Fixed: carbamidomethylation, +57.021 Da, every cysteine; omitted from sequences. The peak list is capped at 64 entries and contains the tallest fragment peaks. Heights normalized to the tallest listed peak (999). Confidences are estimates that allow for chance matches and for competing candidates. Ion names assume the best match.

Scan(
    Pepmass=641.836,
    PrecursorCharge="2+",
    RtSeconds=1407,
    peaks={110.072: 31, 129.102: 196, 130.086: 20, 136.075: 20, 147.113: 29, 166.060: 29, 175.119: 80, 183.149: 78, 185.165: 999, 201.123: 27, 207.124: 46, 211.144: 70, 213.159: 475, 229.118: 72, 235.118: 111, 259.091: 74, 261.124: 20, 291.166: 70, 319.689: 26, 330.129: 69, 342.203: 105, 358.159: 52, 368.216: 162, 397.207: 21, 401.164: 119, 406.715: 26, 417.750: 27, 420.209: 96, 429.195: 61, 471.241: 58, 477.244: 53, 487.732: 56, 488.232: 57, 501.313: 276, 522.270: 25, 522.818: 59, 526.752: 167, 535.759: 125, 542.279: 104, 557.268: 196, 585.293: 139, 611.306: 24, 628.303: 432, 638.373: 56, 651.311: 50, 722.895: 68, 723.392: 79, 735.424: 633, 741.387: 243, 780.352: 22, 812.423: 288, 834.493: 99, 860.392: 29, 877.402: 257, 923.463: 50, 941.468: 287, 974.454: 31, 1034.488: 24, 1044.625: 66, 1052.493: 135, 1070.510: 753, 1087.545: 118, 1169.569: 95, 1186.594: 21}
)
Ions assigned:
mz,ion
147.113,y_1
291.166,y_3
420.209,y_4
557.268,y_5
628.303,y_6
741.387,y_7
812.423,y_8
406.715,y_8(2+)
941.468,y_9
1070.510,y_10
535.759,y_10(2+)
1169.569,y_11
585.293,y_11(2+)
213.159,b_2
342.203,b_3
471.241,b_4
542.279,b_5
129.102,y_1-H2O
130.086,y_1-NH3
923.463,y_9-H2O
1052.493,y_10-H2O
526.752,y_10-H2O(2+)
185.165,a_2
201.123,internal VE-CO
229.118,internal VE
259.091,internal EE
330.129,internal EEA
358.159,internal VEE
429.195,internal VEEA
110.072,H immonium
Rank 1: IVEEAIAHEGSK 0.99
Elemental formula: C55H91N15O20 | Theoretical neutral mass: 1281.6565 Da | Bonds covered: 10 of 11 | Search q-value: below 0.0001 | Protein's organism: Nasonia vitripennis
Looks chimeric with: KANYPTSDPIVPHPTKR, 3+, precursor 641.01. Ions: y_1 175.119, b_4 477.244, y_4 501.313, y_5 638.373, y_6 735.424, y_7 834.493, b_8 877.402, b_9 974.454, y_9 1044.625, b_10 1087.545

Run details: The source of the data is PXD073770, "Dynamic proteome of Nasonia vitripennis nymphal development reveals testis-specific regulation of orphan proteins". Sample organism: Nasonia vitripennis. Peptides were produced with trypsin as the protease. These spectra were measured on Q Exactive HF.